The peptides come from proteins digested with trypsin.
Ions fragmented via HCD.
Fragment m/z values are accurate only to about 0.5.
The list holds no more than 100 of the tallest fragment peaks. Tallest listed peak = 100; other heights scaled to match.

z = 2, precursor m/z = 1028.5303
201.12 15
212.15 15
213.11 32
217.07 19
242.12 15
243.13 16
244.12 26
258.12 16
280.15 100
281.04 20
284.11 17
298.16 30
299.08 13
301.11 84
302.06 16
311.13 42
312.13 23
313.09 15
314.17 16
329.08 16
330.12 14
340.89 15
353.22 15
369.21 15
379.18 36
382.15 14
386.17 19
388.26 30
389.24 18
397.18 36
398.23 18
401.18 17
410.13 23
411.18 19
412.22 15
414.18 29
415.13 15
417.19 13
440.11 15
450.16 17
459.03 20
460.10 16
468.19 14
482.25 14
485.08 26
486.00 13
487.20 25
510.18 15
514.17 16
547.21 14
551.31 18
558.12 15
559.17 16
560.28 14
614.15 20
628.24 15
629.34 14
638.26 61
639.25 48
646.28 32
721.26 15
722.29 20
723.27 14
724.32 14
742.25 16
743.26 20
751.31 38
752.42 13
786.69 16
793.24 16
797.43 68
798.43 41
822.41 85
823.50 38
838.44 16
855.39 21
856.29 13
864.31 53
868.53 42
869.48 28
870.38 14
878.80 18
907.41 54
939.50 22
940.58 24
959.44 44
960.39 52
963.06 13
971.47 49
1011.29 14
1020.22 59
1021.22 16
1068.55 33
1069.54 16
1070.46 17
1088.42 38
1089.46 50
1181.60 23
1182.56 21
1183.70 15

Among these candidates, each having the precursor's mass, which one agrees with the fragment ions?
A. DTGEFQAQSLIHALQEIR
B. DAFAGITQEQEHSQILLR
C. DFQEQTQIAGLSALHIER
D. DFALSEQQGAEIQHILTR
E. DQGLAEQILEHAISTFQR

DQGLAEQILEHAISTFQR, candidate E. Matched b and y fragment ions: 4 for A, 4 for B, 2 for C, 3 for D and 19 for E.

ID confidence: 99%
Fragment annotation: 244.12 = b2 | 284.11 = b3-17 | 301.11 = b3 | 386.17 = a4 | 397.18 = b4-17 | 414.18 = b4 | 450.16 = y3 | 468.19 = b5-17 | 485.08 = b5 | 551.31 = y4 | 614.15 = b6 | 638.26 = y5 | 742.25 = b7 | 751.31 = y6 | 752.42 = y6 iso1 | 822.41 = y7 | 823.50 = y7 iso1 | 855.39 = b8 | 856.29 = b8 iso1 | 907.41 = y16^2 | 959.44 = y8 | 971.47 = y17^2 | 1070.46 = y9-18 | 1088.42 = y9